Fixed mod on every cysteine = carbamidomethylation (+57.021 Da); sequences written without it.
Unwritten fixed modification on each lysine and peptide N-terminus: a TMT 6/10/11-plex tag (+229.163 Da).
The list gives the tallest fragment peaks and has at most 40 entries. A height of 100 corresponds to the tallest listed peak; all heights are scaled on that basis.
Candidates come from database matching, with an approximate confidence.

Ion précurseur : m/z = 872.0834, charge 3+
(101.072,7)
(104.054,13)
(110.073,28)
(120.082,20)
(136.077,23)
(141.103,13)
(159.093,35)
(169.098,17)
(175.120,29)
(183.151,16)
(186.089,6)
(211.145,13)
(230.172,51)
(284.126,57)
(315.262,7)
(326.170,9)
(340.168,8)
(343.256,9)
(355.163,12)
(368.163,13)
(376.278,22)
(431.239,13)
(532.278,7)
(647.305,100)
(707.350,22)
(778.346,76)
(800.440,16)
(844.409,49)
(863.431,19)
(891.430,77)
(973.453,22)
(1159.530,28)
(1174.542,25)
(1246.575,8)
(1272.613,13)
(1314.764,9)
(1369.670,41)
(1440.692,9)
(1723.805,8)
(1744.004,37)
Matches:
1. GMNDMLPADAPLWEHFENAAR: 99%
Modified residues: only the fixed ones
Molecular formula: C112[13C]4H173N30[15N]O34S2
Calculated mass: 2613.2307 Da
Precursor mass error: -0.9 ppm
Cleavages seen: 13 of 20
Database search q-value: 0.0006
Species: Cupriavidus necator
Peaks accounted for: y(1)+ (175.120), y(4)+ (431.239), y(6)+ (707.350), y(7)+ (844.409), y(8)+ (973.453), y(9)+ (1159.530), y(10)+ (1272.613), y(11)+ (1369.670), b(3)+ (532.278), b(4)+ (647.305), b(5)+ (778.346), b(6)+ (891.430), b(9)+ (1174.542), a(6)+ (863.431), internal PA-CO (141.103), internal PA (169.098), internal LP-CO (183.151), internal NA (186.089), internal LP (211.145), internal PAD (284.126), internal PADA (355.163), M immonium (104.054), H immonium (110.073), F immonium (120.082), W immonium (159.093), intact tag (230.172)

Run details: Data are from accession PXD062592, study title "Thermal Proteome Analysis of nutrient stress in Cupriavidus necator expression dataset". This one is from Cupriavidus necator H16. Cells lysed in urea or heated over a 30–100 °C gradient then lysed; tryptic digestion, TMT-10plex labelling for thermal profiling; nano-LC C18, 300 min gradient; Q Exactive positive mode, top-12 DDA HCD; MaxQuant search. Sample conditions: strain: H16; material: cells. Cleavage enzyme: trypsin. Source instrument: Q Exactive. Fragments with a clear isotope pattern were recalculated as singly charged ions.